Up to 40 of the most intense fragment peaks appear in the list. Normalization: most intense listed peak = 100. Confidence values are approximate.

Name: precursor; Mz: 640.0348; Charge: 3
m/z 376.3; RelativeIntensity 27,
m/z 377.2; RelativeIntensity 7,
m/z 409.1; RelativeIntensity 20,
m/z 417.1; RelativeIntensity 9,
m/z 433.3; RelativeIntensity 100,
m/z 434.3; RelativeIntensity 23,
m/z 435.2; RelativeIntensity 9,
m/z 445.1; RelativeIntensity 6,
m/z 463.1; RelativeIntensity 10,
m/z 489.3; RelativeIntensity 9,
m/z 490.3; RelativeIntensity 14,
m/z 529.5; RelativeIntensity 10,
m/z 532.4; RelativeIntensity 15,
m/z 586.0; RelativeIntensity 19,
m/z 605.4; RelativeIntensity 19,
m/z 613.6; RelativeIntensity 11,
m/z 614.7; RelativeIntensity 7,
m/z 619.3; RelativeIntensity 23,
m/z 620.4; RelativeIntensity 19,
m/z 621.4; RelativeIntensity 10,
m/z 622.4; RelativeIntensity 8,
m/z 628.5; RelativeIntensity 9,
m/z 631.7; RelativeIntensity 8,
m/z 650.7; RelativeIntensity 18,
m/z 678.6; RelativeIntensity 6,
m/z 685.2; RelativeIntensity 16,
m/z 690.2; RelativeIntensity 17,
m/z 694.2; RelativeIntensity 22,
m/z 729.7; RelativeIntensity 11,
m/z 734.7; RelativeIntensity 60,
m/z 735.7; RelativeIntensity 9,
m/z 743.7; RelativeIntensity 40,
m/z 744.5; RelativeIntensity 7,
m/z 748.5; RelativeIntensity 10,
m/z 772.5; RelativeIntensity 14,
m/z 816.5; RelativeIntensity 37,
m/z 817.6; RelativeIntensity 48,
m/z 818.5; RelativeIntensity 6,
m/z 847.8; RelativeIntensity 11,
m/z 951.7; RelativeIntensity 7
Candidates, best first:
1) LGK(tmt)DAVEDLESVGK(tmt) 0.85
Modified residues: a TMT 6/10/11-plex tag on K3 and a TMT 6/10/11-plex tag on K14; Matched intensity: 51%; Bond coverage: 6 of 13; From protein: Dermcidin (DCD, P81605); Location: 83-96; Precursor neutral mass: 1917.083 Da; Residues the ladder does not order: L1-D8
Peaks accounted for: 433.3 [y2]; 734.7 [b12-H2O 2+]; 743.7 [b12 2+]; 376.3 [y1]; 434.3 [y2 M+1]; 619.3 [y4]; 694.2 [b11 2+]; 586.0 [b9 2+]; 650.7 [b10 2+]; 532.4 [y3]; 529.5 [b8 2+]; 748.5 [y5]; 377.2 [y1 M+1]

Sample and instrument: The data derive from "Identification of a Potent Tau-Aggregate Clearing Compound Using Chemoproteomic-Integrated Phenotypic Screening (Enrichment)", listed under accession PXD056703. Species: Homo sapiens. Sample conditions: strain: SH-SY5Y; material: cell lysate; extract: streptavidin enrichment of probe-labelled proteins. The sample was digested using trypsin. Data were collected with CID fragmentation on Orbitrap Fusion Lumos. Expect fragment mass errors of up to 0.5 m/z.